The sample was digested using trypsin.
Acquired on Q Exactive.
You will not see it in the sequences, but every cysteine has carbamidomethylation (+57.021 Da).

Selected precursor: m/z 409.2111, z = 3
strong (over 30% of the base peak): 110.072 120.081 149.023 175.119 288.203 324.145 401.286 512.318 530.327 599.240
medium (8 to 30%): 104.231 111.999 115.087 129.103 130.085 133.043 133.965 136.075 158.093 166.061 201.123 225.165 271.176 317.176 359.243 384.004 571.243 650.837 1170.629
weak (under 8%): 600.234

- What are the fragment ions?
  175.119,y1 +R
288.203,y2 +L
401.286,y3 +L
530.327,y4 +E
324.145,b2 +WH
599.240,b5 +SMG
158.093,y1-NH3
271.176,y2-NH3
512.318,y4-H2O
571.243,a5
110.072,H immonium

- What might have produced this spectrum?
  WHSMGPELLR
How sure: very strong

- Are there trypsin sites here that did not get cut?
  Zero missed sites.

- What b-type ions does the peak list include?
  b2 and b5.

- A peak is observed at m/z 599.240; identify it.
  Peak m/z 599.240 -> b5: the first 5 residues (WHSMG), charge 1+.

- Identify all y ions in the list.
  y1, y2, y3 and y4.